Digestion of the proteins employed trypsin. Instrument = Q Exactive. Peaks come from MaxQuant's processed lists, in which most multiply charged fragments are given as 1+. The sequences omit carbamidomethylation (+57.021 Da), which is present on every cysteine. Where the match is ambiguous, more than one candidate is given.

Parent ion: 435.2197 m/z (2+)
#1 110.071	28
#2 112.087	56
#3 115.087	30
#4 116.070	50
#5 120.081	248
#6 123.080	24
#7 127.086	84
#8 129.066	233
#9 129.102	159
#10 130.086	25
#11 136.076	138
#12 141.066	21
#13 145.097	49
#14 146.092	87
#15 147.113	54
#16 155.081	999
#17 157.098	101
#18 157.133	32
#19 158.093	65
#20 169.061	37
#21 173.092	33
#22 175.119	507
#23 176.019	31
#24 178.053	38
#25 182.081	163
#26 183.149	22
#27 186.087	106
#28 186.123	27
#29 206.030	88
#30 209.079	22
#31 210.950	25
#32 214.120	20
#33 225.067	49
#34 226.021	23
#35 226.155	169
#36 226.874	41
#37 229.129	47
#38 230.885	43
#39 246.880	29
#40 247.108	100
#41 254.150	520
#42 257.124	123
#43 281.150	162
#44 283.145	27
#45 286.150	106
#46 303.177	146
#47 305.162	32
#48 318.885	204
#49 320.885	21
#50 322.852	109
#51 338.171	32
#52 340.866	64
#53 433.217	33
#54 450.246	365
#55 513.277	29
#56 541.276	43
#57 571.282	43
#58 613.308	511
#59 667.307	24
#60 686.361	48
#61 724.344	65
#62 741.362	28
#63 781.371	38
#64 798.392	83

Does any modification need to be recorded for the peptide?
No modifications to list.

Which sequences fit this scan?
#1 AGQYFQR (highly likely, 90%)

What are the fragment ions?
112.087  immonium R-NH3
120.081  immonium F
129.066  b2
136.076  immonium Y
158.093  y1-NH3
175.119  y1
229.129  a3
257.124  b3
286.150  y2-NH3
303.177  y2
433.217  y3-NH3
450.246  y3
613.308  y4
724.344  y5-NH3
741.362  y5
798.392  y6

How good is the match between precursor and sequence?
The deviation from the calculated m/z of 435.2169 is +6.5 ppm.

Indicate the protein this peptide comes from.
ATP synthase gamma chain (atpG, Q31RF0), residues 124 to 130 (other genes whose proteins hold it: 1).

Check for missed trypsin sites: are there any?
No missed cleavages.

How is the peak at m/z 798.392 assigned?
The ion y6 gives the peak at m/z 798.392; it corresponds to the last 6 residues (GQYFQR), charge 1+.